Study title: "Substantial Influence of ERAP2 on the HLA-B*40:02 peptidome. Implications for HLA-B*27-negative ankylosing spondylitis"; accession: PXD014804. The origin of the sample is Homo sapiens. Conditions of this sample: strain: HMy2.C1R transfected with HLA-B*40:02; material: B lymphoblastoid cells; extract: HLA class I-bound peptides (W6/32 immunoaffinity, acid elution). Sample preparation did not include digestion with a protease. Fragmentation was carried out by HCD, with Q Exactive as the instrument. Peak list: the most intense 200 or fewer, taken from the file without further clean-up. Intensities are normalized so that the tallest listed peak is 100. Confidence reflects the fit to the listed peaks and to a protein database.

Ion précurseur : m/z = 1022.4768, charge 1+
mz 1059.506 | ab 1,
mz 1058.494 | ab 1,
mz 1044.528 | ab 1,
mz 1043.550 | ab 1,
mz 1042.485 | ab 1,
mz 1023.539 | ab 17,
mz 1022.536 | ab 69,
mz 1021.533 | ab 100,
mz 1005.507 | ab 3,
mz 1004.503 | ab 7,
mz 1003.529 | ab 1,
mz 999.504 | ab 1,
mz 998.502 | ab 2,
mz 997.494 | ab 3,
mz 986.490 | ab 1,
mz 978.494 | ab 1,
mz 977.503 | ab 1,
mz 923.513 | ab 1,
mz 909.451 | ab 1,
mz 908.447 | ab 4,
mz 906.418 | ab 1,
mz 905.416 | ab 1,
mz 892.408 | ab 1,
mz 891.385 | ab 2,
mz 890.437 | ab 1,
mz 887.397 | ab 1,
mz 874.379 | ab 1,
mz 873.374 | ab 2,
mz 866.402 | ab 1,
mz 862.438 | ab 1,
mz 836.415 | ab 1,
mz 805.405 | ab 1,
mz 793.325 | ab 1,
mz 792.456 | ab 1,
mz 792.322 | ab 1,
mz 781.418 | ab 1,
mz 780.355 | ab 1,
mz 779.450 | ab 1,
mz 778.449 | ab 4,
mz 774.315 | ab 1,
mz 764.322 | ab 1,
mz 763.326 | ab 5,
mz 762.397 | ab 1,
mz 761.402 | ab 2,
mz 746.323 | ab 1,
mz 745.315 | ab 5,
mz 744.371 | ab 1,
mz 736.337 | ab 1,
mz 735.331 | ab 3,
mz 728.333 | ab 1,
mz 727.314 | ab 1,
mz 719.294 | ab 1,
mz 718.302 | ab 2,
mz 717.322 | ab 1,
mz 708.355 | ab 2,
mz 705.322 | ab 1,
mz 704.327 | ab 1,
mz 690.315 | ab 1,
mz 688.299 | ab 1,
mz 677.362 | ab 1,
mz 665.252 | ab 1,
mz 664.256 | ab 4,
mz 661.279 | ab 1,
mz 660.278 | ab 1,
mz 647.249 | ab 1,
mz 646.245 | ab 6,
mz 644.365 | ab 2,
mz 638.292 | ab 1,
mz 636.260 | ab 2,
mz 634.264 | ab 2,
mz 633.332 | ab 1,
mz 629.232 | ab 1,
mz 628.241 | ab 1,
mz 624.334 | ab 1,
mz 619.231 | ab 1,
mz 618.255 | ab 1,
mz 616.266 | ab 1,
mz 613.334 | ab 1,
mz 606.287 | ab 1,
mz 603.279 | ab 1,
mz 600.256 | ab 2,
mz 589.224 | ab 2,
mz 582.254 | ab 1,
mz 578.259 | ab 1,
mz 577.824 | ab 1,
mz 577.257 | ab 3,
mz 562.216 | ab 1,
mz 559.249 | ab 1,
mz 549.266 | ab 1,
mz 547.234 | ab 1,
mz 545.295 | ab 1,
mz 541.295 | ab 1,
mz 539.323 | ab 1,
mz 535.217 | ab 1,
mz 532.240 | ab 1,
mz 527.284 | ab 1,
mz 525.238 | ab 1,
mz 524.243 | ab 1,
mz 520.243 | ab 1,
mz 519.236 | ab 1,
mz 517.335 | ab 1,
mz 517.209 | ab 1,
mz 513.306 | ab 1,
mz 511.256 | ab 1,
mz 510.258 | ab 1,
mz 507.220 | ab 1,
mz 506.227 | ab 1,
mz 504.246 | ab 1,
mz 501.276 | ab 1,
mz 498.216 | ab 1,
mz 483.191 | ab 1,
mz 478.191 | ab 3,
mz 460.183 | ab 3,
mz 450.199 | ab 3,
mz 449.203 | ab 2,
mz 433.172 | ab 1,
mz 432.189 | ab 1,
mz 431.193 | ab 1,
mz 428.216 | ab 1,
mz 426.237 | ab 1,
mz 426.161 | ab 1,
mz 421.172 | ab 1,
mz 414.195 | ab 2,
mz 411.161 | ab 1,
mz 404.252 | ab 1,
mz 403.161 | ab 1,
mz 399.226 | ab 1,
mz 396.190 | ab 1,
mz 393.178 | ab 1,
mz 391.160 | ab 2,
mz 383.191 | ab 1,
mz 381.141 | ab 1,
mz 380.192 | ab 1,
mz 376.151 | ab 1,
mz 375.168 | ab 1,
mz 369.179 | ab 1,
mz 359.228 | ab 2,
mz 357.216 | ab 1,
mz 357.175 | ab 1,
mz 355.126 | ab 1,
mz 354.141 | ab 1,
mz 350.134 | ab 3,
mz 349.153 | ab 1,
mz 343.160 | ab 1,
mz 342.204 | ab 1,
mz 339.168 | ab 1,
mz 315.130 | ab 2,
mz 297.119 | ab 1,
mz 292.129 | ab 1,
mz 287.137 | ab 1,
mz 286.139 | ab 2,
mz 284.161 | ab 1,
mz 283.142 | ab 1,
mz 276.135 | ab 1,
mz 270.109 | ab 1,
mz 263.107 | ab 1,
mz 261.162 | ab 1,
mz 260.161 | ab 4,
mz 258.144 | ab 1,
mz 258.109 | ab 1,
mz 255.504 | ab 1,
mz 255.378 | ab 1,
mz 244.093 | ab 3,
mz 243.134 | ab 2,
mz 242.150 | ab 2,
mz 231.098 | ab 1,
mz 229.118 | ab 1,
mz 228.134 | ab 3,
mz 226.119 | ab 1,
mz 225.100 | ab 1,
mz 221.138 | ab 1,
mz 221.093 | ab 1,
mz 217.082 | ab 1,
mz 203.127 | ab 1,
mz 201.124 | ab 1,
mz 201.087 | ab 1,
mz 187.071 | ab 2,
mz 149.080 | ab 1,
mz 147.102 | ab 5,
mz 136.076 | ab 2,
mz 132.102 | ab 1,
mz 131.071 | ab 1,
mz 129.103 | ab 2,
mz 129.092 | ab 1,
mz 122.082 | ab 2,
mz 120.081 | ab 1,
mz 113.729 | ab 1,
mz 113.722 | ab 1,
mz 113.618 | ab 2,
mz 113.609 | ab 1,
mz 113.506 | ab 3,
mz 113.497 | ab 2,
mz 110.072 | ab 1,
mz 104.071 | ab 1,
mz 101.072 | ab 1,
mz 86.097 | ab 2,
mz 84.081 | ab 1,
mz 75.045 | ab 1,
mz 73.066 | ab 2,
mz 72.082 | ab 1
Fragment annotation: 132.102 = y1 +L | 260.161 = y2 +Q | 359.228 = y3 +V | 545.295 = y5 +GE | 708.355 = y6 +Y | 836.415 = y8 +GA | 187.071 = b2 +GE | 244.093 = b3 +G | 315.130 = b4 +A | 478.191 = b5 +Y | 535.217 = b6 +G | 664.256 = b7 +E | 763.326 = b8 +V | 891.385 = b9 +Q | 242.150 = y2-H2O | 527.284 = y5-H2O | 460.183 = b5-H2O | 517.209 = b6-H2O | 646.245 = b7-H2O | 745.315 = b8-H2O | 873.374 = b9-H2O | 287.137 = a4 | 450.199 = a5 | 507.220 = a6 | 636.260 = a7 | 735.331 = a8 | 258.109 = internal EGA | 286.139 = internal GEV | 292.129 = internal GAY | 339.168 = internal EVQ-H2O | 349.153 = internal GAYG | 350.134 = internal YGE | 357.175 = internal EVQ | 414.195 = internal GEVQ | 421.172 = internal EGAY | 449.203 = internal YGEV | 72.082 = imm(V) | 86.097 = imm(L/I) | 101.072 = imm(Q) | 136.076 = imm(Y) | 261.162 = y2 M+1 | 647.249 = b7-H2O M+1 | 736.337 = a8 M+1 | 746.323 = b8-H2O M+1 | 764.322 = b8 M+1 | 874.379 = b9-H2O M+1
Peptide call: GEGAYGEVQL
How sure: very high
Modifications: none; Formula: C44H67N11O17; Precursor mass error: -2.1 ppm; From protein: Serine/threonine-protein kinase Chk1 (CHEK1, O14757); Protein positions: 16-25; Protein's organism: Homo sapiens; Neutral mass: 1021.470 Da
Looks chimeric with: NEFLTREL/1 at m/z 1021.53, with 391.160 = b3 | 504.246 = b4 | 778.449 = y6 | 890.437 = b7